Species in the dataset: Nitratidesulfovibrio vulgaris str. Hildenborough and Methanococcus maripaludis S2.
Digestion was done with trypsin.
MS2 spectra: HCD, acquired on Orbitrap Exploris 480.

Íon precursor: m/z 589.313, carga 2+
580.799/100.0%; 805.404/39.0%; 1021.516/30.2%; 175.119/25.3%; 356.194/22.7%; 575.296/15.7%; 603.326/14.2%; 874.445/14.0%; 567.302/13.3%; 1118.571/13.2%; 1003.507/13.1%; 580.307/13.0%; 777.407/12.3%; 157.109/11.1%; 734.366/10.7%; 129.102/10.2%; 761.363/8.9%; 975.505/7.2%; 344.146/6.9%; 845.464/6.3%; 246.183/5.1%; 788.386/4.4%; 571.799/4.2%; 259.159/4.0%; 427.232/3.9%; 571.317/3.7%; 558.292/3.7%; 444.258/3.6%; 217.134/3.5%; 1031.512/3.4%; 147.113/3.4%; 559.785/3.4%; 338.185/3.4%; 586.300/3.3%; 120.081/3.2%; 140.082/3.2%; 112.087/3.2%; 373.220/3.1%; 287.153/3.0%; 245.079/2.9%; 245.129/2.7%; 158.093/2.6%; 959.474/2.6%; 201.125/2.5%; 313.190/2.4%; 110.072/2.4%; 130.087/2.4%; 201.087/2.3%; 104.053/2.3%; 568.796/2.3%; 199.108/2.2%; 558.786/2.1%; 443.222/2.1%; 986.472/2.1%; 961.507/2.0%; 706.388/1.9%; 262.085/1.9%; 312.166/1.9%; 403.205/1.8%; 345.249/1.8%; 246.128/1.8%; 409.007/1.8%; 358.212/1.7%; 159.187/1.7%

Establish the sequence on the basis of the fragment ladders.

A precursor at m/z 589.313 with charge 2+ means a neutral mass of 1176.611 Da.

y ions read from the C-terminal end; the starting point is water plus a proton (19.018):
y1 175.119: +156.101 = R
y3 373.220: +198.101 = a mass that would fit P + T
y4 444.258: +71.038 = A
y5 575.296: +131.038 = M
y? 761.363: +186.067 = a mass that would fit W, or A + D, or E + G
y? 874.445: +113.082 = L/I
y? 1021.516: +147.071 = F
Interval from the last y ion to the full peptide (MH+): 156.10 = R

The b series goes from the N-terminus, and its starting value is a proton (1.007):
b? 603.326: +602.319 = an unread stretch
b? 734.366: +131.040 = M
b? 805.404: +71.038 = A
b? 1003.507: +198.103 = a mass that would fit P + T
From the end of the b ladder to the whole peptide (MH+, less water): 156.10 = R

Together the steps give RFL<186.067>MA<198.103>R, with each open stretch written as its mass. L = Leu or Ile.

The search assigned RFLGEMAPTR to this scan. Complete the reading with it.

Gap 186.067 -> GE (186.064)
Gap 198.103 -> PT (198.100)
Total: 1176.607 Da calculated, 1176.611 Da from the precursor.

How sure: 99%
What each peak is: 175.119 y1, 373.220 y3, 444.258 y4, 575.296 y5, 761.363 y7, 874.445 y8, 1021.516 y9, 603.326 b5, 734.366 b6, 805.404 b7, 403.205 b7^2, 1003.507 b9, 157.109 y1-H2O, 158.093 y1-NH3, 356.194 y3-NH3, 427.232 y4-NH3, 287.153 b2-NH3, 586.300 b5-NH3, 443.222 b8-NH3^2, 986.472 b9-NH3, 777.407 a7, 975.505 a9, 580.307 precursor-H2O^2, 580.799 precursor-NH3^2, 199.108 internal PT, 104.053 M immonium, 112.087 R-NH3 immonium, 120.081 F immonium